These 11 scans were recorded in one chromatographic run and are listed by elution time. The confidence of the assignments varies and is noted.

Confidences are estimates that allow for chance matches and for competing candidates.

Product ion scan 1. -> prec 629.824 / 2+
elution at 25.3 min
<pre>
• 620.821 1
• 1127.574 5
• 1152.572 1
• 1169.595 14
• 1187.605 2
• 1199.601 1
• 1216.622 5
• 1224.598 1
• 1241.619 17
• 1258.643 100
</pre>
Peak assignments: {"1169.595": "b(8)", "1152.572": "b(8)-17", "620.821": "p-18(2+)", "1258.643": "p"}
Top candidate: REQERQWRA
Match confidence: 60%

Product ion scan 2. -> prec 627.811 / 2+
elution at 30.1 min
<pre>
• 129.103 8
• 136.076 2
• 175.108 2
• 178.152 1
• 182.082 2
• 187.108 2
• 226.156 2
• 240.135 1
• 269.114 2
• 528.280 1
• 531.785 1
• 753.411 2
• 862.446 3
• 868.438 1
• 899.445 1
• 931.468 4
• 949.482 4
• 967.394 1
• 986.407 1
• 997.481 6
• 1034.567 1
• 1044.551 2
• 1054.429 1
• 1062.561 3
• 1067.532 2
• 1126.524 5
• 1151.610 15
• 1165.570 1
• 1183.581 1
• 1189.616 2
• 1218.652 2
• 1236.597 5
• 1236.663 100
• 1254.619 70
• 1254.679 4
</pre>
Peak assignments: {"753.411": "y(6)", "868.438": "y(7) +D", "997.481": "y(8) +E", "1126.524": "y(9) +E", "1165.570": "b(9)", "240.135": "b(2)-18", "1254.619": "p"}
Top candidate: KEEDFKRMTA
Match confidence: 90%
Elemental formula: C53H87N15O18S
Calculated mass: 1253.6074 Da

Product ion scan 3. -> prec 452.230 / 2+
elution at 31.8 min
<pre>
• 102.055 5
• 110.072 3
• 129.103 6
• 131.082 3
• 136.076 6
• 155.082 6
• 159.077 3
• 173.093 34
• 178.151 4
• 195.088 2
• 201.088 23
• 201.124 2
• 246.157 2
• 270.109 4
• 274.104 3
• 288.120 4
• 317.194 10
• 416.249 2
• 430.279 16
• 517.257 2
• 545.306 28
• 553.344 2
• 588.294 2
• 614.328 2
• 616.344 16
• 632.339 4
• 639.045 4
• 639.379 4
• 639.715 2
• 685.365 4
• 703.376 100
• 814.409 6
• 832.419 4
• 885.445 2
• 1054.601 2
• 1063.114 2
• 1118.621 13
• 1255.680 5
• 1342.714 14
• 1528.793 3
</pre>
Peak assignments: {"246.157": "y(2) +RA", "317.194": "y(3) +A", "430.279": "y(4) +I", "545.306": "y(5) +D", "616.344": "y(6) +A", "703.376": "y(7) +S", "832.419": "y(8) +E", "201.088": "b(2) +AE", "288.120": "b(3) +S", "814.409": "b(8)", "685.365": "y(7)-18", "270.109": "b(3)-18", "173.093": "a(2)", "131.082": "int SA-28", "159.077": "int SA", "274.104": "int SAD", "102.055": "immonium E"}
Top candidate: AESADIARA
Match confidence: 99%
Elemental formula: C36H62N12O15
Calculated mass: 902.4458 Da

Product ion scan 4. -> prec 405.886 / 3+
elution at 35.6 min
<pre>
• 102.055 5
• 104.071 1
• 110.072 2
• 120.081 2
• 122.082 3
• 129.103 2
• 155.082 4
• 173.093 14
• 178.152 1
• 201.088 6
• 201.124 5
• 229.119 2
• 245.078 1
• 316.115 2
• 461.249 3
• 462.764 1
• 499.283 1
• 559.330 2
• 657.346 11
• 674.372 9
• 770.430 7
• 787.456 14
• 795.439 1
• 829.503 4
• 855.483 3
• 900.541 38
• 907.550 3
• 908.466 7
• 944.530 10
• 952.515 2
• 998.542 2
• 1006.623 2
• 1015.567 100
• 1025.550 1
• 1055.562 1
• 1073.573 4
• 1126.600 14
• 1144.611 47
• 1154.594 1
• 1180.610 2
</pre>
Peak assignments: {"461.249": "y(5)", "674.372": "y(7) +GR", "787.456": "y(8) +L", "900.541": "y(9) +L", "1015.567": "y(10) +D", "1144.611": "y(11) +E", "201.088": "b(2) +AE", "316.115": "b(3) +D", "1055.562": "b(10)", "1126.600": "b(11) +A", "657.346": "y(7)-17", "770.430": "y(8)-17", "998.542": "y(10)-17", "499.283": "y(10)-18(2+)", "173.093": "a(2)", "201.124": "int DL-28", "229.119": "int DL", "245.078": "int ED", "102.055": "immonium E"}
Top candidate: AEDLLGRGSRAA
Match confidence: 99%
Elemental formula: C49H86N18O18
Calculated mass: 1214.6367 Da

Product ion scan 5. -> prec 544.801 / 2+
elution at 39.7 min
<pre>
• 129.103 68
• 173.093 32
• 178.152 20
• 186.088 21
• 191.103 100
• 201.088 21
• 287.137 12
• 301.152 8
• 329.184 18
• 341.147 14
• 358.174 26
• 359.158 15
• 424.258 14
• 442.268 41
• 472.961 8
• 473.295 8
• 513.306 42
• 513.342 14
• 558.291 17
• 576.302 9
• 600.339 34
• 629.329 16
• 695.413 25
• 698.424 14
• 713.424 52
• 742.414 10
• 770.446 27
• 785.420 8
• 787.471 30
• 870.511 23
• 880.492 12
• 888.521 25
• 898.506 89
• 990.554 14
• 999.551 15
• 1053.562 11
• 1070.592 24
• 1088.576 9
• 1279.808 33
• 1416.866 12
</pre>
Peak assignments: {"191.103": "y(2) +TA", "576.302": "y(6)", "888.521": "y(9) +KIA", "201.088": "b(2) +AE", "329.184": "b(3) +K", "442.268": "b(4) +I", "513.306": "b(5) +A", "600.339": "b(6) +S", "713.424": "b(7) +I", "770.446": "b(8) +G", "898.506": "b(9) +Q", "999.551": "b(10) +T", "301.152": "y(3)-18", "358.174": "y(4)-18", "359.158": "y(4)-17", "558.291": "y(6)-18", "629.329": "y(7)-18", "742.414": "y(8)-18", "870.511": "y(9)-18", "424.258": "b(4)-18", "695.413": "b(7)-18", "880.492": "b(9)-18", "173.093": "a(2)", "186.088": "int GQ", "287.137": "int GQT"}
Top candidate: AEKIASIGQTA
Match confidence: 99%
Elemental formula: C46H81N13O17
Calculated mass: 1087.5873 Da

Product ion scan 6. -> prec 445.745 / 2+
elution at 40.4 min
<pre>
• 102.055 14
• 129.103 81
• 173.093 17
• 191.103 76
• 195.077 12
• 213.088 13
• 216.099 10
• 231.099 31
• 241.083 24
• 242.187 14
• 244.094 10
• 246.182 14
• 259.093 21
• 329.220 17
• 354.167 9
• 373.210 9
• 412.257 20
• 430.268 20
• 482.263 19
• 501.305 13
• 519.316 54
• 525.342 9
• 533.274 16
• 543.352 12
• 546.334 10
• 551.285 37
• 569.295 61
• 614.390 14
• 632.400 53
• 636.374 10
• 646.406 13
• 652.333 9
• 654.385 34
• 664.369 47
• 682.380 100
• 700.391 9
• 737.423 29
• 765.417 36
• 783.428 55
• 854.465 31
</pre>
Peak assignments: {"191.103": "y(2) +TA", "519.316": "y(5) +KSL", "632.400": "y(6) +I", "259.093": "b(2) +EE", "700.391": "b(6)", "173.093": "y(2)-18", "373.210": "y(4)-18", "501.305": "y(5)-18", "614.390": "y(6)-18", "241.083": "b(2)-18", "354.167": "b(3)-18", "482.263": "b(4)-18", "569.295": "b(5)-18", "682.380": "b(6)-18", "783.428": "b(7)-18", "102.055": "a(1)", "231.099": "a(2)", "242.187": "int IK", "329.220": "int IKS", "430.268": "int KSLT"}
Top candidate: EEIKSLTA
Match confidence: 90%
Elemental formula: C38H67N9O15
Calculated mass: 889.4757 Da

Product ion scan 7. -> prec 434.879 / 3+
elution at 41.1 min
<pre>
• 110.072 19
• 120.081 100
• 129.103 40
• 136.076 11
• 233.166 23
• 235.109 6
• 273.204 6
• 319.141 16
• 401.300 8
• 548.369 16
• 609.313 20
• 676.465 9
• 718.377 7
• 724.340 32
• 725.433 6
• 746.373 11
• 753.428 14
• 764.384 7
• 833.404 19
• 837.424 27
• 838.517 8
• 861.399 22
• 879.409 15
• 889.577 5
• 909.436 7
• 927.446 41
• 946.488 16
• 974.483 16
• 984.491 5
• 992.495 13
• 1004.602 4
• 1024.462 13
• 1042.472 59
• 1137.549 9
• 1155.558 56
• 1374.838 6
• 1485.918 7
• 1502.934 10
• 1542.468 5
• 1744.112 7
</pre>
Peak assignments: {"319.141": "y(2) +HY", "927.446": "y(7)", "1042.472": "y(8) +D", "1155.558": "y(9) +L", "984.491": "b(8)", "909.436": "y(7)-18", "1024.462": "y(8)-18", "1137.549": "y(9)-18", "233.166": "a(2)", "110.072": "immonium H", "120.081": "immonium F", "136.076": "immonium Y"}
Top candidate: FLDSRHLDHY
Match confidence: 90%
Elemental formula: C59H83N17O17
Calculated mass: 1301.6153 Da

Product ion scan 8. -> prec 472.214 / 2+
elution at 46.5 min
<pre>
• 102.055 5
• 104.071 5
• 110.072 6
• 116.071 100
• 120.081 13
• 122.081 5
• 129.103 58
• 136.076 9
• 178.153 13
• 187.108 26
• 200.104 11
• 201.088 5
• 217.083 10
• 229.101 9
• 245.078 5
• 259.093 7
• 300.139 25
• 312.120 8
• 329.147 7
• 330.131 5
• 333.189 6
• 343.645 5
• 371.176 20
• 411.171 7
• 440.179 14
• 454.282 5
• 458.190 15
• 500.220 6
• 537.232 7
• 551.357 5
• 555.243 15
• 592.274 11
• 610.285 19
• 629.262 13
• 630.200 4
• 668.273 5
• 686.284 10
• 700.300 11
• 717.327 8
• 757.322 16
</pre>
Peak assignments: {"116.071": "y(1) +P", "187.108": "y(2) +A", "259.093": "b(2) +EE", "330.131": "b(3) +A", "458.190": "b(4) +Q", "555.243": "b(5) +P", "686.284": "b(6) +M", "757.322": "b(7) +A", "371.176": "y(4)-18", "312.120": "b(3)-18", "440.179": "b(4)-18", "537.232": "b(5)-18", "668.273": "b(6)-18", "102.055": "a(1)", "200.104": "int AQ", "201.088": "int EA", "229.101": "int PM", "300.139": "int PMA", "329.147": "int EAQ"}
Top candidate: EEAQPMAAP
Match confidence: 99%
Elemental formula: C39H62N10O15S
Calculated mass: 942.4117 Da

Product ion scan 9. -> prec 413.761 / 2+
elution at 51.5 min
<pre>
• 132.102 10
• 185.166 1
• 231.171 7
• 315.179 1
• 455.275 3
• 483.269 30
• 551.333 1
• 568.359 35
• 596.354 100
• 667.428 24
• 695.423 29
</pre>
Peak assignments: {"132.102": "y(1) +L", "231.171": "y(2) +V", "483.269": "b(5)", "596.354": "b(6) +L", "695.423": "b(7) +V", "455.275": "a(5)", "568.359": "a(6)", "667.428": "a(7)"}
Top candidate: RPGTALVL
Match confidence: 55%
Competing matches: RTGPALVL (confidence 20%)
More than one sequence is compatible with the scan.

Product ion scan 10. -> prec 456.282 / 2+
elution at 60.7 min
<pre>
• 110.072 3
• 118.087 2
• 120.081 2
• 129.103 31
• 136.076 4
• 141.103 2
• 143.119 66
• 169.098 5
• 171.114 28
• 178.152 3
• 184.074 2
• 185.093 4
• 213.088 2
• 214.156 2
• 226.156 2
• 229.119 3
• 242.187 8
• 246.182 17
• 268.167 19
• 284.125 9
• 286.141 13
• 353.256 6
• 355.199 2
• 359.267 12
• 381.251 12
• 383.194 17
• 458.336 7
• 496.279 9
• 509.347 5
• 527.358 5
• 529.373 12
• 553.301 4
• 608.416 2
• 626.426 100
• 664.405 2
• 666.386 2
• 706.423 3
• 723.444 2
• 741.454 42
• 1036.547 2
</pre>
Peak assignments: {"118.087": "y(1) +V", "246.182": "y(2) +K", "359.267": "y(3) +I", "458.336": "y(4) +V", "529.373": "y(5) +A", "626.426": "y(6) +P", "741.454": "y(7) +D", "171.114": "b(2) +GL", "286.141": "b(3) +D", "383.194": "b(4) +P", "553.301": "b(6) +AV", "666.386": "b(7) +I", "723.444": "y(7)-18", "143.119": "a(2)", "355.199": "a(4)", "141.103": "int PA-28", "169.098": "int PA", "185.093": "int DP-28", "213.088": "int DP", "229.119": "int LD", "242.187": "int IK", "268.167": "int PAV", "284.125": "int DPA", "381.251": "int PAVI", "509.347": "int PAVIK"}
Top candidate: GLDPAVIKV
Match confidence: 99%
Elemental formula: C42H74N10O12
Calculated mass: 910.5488 Da

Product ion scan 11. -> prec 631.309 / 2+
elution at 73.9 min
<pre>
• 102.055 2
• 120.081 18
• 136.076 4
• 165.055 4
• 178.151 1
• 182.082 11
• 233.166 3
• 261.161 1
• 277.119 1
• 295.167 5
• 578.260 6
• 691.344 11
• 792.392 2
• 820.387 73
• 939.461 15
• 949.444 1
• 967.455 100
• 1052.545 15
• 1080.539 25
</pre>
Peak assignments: {"182.082": "y(1) +Y", "295.167": "y(2) +I", "578.260": "b(4)", "691.344": "b(5) +I", "820.387": "b(6) +E", "967.455": "b(7) +F", "1080.539": "b(8) +I", "949.444": "b(7)-18", "792.392": "a(6)", "939.461": "a(7)", "1052.545": "a(8)", "233.166": "int FI-28", "261.161": "int FI", "277.119": "int EF", "102.055": "immonium E", "120.081": "immonium F", "136.076": "immonium Y"}
Top candidate: REYEIEFIY
Match confidence: 99%
Elemental formula: C60H84N12O18
Calculated mass: 1260.6027 Da

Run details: The sample was sourced from Homo sapiens. Sample details: strain: HCT116; material: colon cancer cells. The workflow contained no protease digestion step. The mass spectrometer used for acquisition was Orbitrap Fusion Lumos.